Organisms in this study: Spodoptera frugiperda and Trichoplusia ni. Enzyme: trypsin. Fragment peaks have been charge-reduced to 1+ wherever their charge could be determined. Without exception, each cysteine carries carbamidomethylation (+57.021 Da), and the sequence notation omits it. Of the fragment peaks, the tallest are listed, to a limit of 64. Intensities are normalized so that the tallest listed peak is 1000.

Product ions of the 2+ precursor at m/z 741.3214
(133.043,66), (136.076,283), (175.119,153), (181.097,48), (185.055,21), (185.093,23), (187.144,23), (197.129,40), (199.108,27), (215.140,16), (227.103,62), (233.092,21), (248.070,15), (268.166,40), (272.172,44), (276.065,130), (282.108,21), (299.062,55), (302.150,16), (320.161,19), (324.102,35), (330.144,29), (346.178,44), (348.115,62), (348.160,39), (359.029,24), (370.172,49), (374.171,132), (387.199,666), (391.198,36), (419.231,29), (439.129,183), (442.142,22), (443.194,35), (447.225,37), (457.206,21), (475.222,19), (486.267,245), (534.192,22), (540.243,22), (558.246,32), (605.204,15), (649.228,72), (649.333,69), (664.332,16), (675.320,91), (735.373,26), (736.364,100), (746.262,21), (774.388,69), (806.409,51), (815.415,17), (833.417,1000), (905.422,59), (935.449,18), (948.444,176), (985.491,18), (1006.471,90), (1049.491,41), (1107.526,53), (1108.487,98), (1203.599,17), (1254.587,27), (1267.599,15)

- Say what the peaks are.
  - 175.119: y1 +R
- 387.199: y3 +PD
- 486.267: y4 +V
- 649.333: y5 +Y
- 736.364: y6 +S
- 833.417: y7 +P
- 948.444: y8 +D
- 374.171: b3 +[-17.0265]-QVY
- 649.228: b5 +CD
- 370.172: y3-NH3
- 346.178: a3
- 185.093: internal PS
- 197.129: internal VP
- 248.070: internal CD-CO
- 276.065: internal CD
- 324.102: internal YC
- 439.129: internal YCD
- 447.225: internal PSYV
- 475.222: internal YVPD
- 133.043: imm C(cam)
- 136.076: imm Y

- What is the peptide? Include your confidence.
  [-17.0265]-QVYCDPSYVPDR, almost certain, 99%